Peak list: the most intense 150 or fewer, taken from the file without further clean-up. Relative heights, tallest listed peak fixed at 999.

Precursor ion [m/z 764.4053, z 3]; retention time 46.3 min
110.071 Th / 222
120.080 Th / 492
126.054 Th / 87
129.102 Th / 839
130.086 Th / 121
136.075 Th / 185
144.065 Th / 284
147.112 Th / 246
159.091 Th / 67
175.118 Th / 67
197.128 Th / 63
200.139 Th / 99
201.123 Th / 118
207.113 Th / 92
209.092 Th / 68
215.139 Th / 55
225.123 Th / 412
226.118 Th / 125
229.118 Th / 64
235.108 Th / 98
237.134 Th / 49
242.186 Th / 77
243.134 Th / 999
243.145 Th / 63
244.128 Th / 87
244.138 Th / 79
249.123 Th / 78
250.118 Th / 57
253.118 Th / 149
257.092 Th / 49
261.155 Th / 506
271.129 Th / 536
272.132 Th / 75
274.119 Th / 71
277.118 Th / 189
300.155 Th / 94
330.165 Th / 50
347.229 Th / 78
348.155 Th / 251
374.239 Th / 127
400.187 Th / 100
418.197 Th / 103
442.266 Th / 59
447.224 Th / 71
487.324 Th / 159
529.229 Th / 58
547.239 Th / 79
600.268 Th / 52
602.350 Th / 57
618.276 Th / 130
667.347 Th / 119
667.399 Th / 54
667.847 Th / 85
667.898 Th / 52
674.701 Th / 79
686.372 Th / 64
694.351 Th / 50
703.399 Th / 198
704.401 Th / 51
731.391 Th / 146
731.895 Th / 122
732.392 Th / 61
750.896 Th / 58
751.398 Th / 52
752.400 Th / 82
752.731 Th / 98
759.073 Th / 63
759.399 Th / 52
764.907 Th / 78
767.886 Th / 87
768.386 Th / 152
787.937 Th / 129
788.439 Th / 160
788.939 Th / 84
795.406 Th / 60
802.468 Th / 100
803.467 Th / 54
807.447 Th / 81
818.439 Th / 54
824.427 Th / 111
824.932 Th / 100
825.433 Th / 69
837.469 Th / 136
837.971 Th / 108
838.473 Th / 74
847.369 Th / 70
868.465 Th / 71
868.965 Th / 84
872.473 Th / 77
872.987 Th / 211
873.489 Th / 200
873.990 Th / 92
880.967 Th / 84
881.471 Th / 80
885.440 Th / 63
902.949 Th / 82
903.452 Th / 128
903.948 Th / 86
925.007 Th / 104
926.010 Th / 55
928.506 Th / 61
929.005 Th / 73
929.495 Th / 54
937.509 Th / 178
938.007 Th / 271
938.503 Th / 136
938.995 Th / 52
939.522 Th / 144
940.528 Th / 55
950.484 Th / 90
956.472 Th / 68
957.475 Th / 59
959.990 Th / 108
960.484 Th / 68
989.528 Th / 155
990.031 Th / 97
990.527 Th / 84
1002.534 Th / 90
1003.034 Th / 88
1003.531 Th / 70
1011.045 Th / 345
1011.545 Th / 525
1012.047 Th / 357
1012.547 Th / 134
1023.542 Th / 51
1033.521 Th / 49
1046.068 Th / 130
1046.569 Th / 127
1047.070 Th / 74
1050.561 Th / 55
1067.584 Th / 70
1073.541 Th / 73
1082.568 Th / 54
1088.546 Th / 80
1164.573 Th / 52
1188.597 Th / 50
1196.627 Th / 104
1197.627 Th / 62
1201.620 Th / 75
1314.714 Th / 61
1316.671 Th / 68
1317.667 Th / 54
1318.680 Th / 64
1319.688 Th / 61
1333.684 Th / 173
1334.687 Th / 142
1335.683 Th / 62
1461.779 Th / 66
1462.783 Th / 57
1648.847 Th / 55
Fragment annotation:
147.112: y1
261.155: y2
374.239: y3
487.324: y4
602.350: y5
703.399: y6
802.468: y7
939.522: y8
1067.584: y9
1196.627: y10
1333.684: y11
667.347: y11^2+
1461.779: y12
731.391: y12^2+
787.937: y13^2+
837.469: y14^2+
872.987: y15^2+
937.509: y16^2+
1011.045: y17^2+
271.129: b2
418.197: b3
547.239: b4
618.276: b5
902.949: b15^2+
129.102: y1-H2O
130.086: y1-NH3
243.145: y2-H2O
244.128: y2-NH3
686.372: y6-NH3
1050.561: y9-NH3
928.506: y16-H2O^2+
1002.534: y17-NH3^2+
253.118: b2-H2O
400.187: b3-H2O
529.229: b4-H2O
600.268: b5-H2O
950.484: b16-H2O^2+
144.065: a1
243.134: a2
201.123: VT internal
229.118: DL internal
237.134: HV internal
242.186: LK internal
249.123: FE-CO internal
277.118: FE internal
300.155: EAV internal
330.165: TDL internal
348.155: FEA internal
447.224: VFEA internal
110.071: immonium H
120.080: immonium F
244.138: a2 isotope
272.132: b2 isotope
667.847: y11^2+ isotope
704.401: y6 isotope
731.895: y12^2+ isotope
732.392: y12^2+ 2nd isotope
788.439: y13^2+ isotope
788.939: y13^2+ 2nd isotope
803.467: y7 isotope
837.971: y14^2+ isotope
838.473: y14^2+ 2nd isotope
873.489: y15^2+ isotope
873.990: y15^2+ 2nd isotope
903.452: b15^2+ isotope
903.948: b15^2+ 2nd isotope
929.005: y16-H2O^2+ isotope
938.007: y16^2+ isotope
938.503: y16^2+ 2nd isotope
940.528: y8 isotope
1003.034: y17-NH3^2+ isotope
1003.531: y17-NH3^2+ 2nd isotope
1011.545: y17^2+ isotope
1012.047: y17^2+ 2nd isotope
1012.547: y17^2+ 3rd isotope
1197.627: y10 isotope
1334.687: y11 isotope
1335.683: y11 2nd isotope
1462.783: y12 isotope
First choice: [+42.0106]-EVFEAVLKHEQHVTDLINK - 70%

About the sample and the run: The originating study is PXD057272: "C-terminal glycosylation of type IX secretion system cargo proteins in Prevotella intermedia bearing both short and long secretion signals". Source species: Prevotella intermedia ATCC 25611 = DSM 20706. Sample conditions: strain: ATCC 25611; medium: brain-heart infusion and tryptic soy broth with hemin, vitamin K and cysteine; time: 24 h growth. The protease used was trypsin. Data acquired on Orbitrap Fusion Lumos.